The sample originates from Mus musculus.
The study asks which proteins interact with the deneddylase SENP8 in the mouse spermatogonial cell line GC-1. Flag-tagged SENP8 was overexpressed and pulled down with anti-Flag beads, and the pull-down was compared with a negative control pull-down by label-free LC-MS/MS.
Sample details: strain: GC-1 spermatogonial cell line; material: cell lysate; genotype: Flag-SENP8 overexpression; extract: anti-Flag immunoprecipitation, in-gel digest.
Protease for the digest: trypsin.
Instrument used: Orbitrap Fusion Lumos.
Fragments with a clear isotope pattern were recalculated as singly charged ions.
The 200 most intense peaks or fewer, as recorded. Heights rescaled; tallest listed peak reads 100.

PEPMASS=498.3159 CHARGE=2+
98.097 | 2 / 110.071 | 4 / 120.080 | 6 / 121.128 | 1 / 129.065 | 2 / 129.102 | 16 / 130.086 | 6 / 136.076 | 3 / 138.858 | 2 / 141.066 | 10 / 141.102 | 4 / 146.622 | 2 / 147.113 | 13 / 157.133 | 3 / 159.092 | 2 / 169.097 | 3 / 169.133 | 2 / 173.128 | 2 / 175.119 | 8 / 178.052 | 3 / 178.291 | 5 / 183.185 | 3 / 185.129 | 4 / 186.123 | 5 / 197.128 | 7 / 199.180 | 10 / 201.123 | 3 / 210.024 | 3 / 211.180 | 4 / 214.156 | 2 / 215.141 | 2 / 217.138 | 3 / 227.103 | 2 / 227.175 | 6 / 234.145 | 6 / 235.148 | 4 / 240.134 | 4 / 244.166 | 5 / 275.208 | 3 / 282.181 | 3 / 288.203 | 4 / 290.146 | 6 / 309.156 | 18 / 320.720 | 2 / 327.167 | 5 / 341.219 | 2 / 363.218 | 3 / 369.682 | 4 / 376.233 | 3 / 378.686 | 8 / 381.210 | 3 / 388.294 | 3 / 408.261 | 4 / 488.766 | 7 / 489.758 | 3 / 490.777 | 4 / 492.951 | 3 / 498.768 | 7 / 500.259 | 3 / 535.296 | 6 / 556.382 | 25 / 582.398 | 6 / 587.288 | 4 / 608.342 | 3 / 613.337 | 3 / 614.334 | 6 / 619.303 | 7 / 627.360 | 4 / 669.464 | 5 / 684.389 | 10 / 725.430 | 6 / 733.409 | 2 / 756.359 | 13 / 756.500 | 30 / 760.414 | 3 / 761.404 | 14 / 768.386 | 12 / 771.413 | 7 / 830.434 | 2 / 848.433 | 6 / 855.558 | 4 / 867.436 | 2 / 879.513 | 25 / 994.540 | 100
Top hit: [+26.0157]-GGVSLPALKK
P(correct): 80%
Runners-up: nothing close
Observed mass: 994.617 Da
Ions assigned:
y1	147.11
y2	275.21
y3	388.29
y5	556.38
y6	669.46
y7	756.50
y8	855.56
b2	141.07
b3	240.13
b4	327.17
b7	608.34
y1-H2O	129.10
y1-NH3	130.09
b4-H2O	309.16
LPA internal	282.18